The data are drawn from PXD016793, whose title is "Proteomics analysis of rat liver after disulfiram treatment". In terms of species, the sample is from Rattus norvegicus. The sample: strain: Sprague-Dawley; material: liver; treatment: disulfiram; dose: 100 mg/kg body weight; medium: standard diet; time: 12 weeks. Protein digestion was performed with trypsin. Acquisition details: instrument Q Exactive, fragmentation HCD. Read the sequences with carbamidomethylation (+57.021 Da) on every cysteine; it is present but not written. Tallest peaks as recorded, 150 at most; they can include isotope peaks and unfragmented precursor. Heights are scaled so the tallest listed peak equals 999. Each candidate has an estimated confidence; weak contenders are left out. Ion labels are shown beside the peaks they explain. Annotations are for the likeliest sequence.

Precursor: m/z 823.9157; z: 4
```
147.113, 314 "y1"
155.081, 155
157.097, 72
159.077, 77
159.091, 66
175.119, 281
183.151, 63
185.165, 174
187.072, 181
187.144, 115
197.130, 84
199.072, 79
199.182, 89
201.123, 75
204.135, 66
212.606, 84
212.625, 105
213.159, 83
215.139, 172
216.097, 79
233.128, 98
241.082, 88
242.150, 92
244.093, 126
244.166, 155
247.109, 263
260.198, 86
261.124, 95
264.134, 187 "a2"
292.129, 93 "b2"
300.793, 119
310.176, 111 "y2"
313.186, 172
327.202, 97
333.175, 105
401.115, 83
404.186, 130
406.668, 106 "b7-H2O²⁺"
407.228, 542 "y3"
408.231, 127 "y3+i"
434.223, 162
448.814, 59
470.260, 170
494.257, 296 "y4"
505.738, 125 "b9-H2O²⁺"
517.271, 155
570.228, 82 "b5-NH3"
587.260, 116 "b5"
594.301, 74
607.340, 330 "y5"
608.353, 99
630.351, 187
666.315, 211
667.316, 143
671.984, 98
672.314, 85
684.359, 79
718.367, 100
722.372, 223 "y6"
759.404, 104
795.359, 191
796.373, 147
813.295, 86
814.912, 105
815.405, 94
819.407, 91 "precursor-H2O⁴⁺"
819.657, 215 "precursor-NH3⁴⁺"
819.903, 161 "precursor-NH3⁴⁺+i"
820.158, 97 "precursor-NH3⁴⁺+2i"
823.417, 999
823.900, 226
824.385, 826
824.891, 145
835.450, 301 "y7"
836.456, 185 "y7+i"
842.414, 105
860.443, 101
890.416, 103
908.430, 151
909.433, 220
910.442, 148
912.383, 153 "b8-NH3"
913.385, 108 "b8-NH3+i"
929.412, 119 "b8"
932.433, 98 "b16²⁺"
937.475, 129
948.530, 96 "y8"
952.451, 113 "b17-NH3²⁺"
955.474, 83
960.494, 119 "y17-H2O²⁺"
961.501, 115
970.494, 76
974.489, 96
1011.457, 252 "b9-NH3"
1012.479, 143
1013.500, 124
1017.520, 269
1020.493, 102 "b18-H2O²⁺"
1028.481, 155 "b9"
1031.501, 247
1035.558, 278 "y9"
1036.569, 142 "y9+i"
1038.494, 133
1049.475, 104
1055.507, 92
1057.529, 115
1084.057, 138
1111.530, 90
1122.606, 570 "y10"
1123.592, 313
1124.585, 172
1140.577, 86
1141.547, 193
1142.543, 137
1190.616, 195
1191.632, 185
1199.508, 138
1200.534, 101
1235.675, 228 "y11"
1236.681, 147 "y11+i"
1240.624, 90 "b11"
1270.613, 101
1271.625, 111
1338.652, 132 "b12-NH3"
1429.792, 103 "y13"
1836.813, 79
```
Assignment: QYTGHQDVVVLDHAYHGHLSSLIDISPYK
Probability correct: 0.99
Monoisotopic mass: 3291.6313 Da
Precursor error: +0.7 ppm
Intensity explained: 34%
Bond coverage: 17 of 28
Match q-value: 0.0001
Neutral mass: 3291.634 Da
Probably mixed in: IAQLEEELEEEQGNTELINDR, charge 3, m/z 824.73; its peaks: y1 175.119, b3 313.186, y3 404.186, y4 517.271, y5 630.351, b6 684.359, y7 860.443, y8 974.489